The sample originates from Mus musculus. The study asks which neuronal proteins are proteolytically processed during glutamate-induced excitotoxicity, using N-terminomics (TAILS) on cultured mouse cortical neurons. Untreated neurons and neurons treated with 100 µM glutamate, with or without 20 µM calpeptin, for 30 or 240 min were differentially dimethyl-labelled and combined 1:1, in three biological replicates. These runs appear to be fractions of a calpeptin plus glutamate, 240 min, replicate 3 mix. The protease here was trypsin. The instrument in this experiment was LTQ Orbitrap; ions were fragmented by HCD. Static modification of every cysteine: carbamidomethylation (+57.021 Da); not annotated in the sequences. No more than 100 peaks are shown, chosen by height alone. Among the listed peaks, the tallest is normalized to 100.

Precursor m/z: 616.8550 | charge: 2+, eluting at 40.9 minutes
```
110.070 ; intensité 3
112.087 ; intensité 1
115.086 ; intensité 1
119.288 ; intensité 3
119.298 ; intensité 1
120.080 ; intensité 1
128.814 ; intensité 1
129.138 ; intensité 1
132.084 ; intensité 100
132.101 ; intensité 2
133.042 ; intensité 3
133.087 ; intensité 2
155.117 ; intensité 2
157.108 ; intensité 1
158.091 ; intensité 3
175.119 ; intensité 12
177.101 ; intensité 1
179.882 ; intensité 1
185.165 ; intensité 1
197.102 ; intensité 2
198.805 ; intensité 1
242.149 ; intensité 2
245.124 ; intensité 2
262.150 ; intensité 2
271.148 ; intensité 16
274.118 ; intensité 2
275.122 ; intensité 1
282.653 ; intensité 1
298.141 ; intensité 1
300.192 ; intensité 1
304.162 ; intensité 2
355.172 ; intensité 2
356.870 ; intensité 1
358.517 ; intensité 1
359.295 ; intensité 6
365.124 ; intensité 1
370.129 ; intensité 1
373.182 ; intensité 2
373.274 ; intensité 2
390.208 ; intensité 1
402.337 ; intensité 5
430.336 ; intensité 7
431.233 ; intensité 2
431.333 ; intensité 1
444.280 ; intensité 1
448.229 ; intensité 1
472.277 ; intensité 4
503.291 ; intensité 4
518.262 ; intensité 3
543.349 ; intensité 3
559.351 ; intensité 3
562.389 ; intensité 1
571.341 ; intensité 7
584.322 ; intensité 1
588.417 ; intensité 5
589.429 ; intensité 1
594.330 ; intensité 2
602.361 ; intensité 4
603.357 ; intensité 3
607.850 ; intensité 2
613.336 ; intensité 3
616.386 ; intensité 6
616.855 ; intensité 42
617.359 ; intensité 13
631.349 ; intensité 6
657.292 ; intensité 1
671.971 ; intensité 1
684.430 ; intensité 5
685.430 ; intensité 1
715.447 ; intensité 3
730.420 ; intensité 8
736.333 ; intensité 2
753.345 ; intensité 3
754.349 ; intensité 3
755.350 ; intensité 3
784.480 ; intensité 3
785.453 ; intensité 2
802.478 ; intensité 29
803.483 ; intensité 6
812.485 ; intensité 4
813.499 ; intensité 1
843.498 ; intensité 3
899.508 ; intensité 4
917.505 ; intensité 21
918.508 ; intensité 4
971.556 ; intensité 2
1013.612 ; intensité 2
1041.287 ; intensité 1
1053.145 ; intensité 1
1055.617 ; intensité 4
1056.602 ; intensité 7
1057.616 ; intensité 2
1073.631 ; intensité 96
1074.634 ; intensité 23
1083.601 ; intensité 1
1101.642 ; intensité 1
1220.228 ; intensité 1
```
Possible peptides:
1. [+28.0313]-MK[+28.0313]DSLVLQSR, fairly confident, 90%
Molecular formula: C53H97N15O16S
Error: -0.3 ppm
Cleavages seen: 9 of 9
Source protein: Probable cytosolic iron-sulfur protein assembly protein CIAO1 (Ciao1, Q99KN2)
Organism: Mus musculus
Observed mass: 1231.695 Da
Order not fixed by the main ion series: none
Ion assignments: 112.087: Imm-R-NH3 | 132.084: a1 | 133.087: a1+i | 157.108: y1-H2O | 158.091: y1-NH3 | 175.119: y1 | 242.149: internal LQ | 245.124: y2-NH3 | 262.150: y2 | 300.192: internal SLV | 373.182: y3-NH3 | 390.208: y3 | 431.233: b3 | 472.277: internal K[+28.0313]DSL | 503.291: y4 | 518.262: b4 | 602.361: y5 | 603.357: a5 | 607.850: parent-H2O²⁺ | 613.336: b5-H2O | 616.855: parent²⁺ | 617.359: parent²⁺+i | 631.349: b5 | 715.447: y6 | 730.420: b6 | 785.453: y7-NH3 | 802.478: y7 | 803.483: y7+i | 843.498: b7 | 917.505: y8 | 918.508: y8+i | 971.556: b8 | 1055.617: y9-H2O | 1056.602: y9-NH3 | 1073.631: y9 | 1074.634: y9+i